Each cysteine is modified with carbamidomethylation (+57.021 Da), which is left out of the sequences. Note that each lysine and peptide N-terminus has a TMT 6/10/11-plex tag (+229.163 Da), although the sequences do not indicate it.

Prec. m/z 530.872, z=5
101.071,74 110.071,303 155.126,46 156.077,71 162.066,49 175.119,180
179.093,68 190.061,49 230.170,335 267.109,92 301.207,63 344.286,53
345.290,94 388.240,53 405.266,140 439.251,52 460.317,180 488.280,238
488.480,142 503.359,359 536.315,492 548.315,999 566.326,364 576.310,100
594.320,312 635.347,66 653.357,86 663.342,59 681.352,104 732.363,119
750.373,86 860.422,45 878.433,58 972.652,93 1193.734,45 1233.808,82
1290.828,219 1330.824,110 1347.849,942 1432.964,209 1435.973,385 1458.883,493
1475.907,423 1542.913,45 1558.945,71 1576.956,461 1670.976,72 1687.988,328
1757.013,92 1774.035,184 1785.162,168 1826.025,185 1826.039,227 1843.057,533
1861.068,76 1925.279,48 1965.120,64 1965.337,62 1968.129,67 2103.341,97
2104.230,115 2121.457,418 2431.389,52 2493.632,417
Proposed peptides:
1. ASS(ph)HSS(ph)QTQGGGSVTKKR (confidence 90%)
Formula: C95[13C]12H185N30[15N]3O40P2
Calculated monoisotopic mass: 2649.3245 Da
Explained intensity: 40%
Bonds covered: 8 of 17
Protein: Prelamin-A/C (LMNA, P02545)
Neutral mass: 2649.324 Da
Annotated peaks: imm(Q) 101.071, imm(H) 110.071, y1 175.119, whole tag 230.170, b1 301.207, b2 388.240, b4-H3PO4 594.320, prec++++ 663.342, b5-H3PO4 681.352, y7 1233.808, y8 1290.828, y9-NH3 1330.824, y9 1347.849, y10-NH3 1458.883, y10 1475.907, y11-H2O 1558.945, y11 1576.956, y12-NH3 1687.988, y13-H3PO4 1774.035, y14-H3PO4 1861.068

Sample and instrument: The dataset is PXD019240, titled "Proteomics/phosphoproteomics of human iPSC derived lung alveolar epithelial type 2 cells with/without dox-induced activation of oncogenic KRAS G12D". Organism of origin: Homo sapiens. Conditions of this sample: strain: iPSC line with NKX2-1 GFP and SFTPC tdTomato reporters; material: iPSC-derived alveolar epithelial type 2 cells; genotype: doxycycline-inducible KRAS G12D in AAVS1; extract: phosphopeptide enrichment; tmt mix: doxycycline vs vehicle. Protein cleavage by trypsin. MS used: Q Exactive HF-X. These are deconvoluted peaks, so an ion of higher charge, the precursor included, can appear at its 1+ m/z.